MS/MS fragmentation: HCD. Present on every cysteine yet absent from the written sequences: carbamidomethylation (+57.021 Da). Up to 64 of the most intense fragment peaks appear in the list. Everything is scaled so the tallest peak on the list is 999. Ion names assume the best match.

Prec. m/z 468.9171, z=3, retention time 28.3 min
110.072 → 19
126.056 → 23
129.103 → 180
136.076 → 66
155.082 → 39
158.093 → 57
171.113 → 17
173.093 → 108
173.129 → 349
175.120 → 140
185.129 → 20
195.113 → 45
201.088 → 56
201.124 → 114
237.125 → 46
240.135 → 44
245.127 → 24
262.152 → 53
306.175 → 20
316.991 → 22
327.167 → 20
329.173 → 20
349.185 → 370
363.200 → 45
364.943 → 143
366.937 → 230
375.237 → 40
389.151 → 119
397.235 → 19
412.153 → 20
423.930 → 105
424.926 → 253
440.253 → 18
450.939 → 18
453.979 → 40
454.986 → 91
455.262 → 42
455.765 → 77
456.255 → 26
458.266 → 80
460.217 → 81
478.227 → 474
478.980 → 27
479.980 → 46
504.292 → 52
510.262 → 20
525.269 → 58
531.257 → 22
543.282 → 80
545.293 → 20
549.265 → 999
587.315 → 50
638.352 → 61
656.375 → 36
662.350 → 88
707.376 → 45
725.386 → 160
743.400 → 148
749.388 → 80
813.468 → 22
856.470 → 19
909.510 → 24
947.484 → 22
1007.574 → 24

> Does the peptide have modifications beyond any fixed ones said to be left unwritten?
Modifications to report: none.

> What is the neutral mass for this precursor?
Evaluating 3 × (m/z − 1.00728) gives 1403.729 Da.

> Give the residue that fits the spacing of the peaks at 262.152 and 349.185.
The residue matching the gap of 87.033 is serine (S), residue mass 87.032.

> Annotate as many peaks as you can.
175.12 y1 +R; 262.15 y2 +S; 349.19 y3 +S; 478.23 y4 +E; 549.27 y5 +A; 662.35 y6 +I; 749.39 y7 +S; 947.48 y9 +PT; 201.12 b2 +SL; 458.27 b4 +KE; 743.40 b7 +PTS; 158.09 y1-NH3; 245.13 y2-NH3; 460.22 y4-H2O; 531.26 y5-H2O; 440.25 b4-H2O; 638.35 b6-H2O; 725.39 b7-H2O; 363.20 b7-H2O++; 909.51 b9-H2O; 455.26 b9-H2O++; 173.13 a2; 173.09 int(AE-CO); 185.13 int(IA); 201.09 int(AE)

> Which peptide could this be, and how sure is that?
{"SLKEPTSIAESSR": 0.99}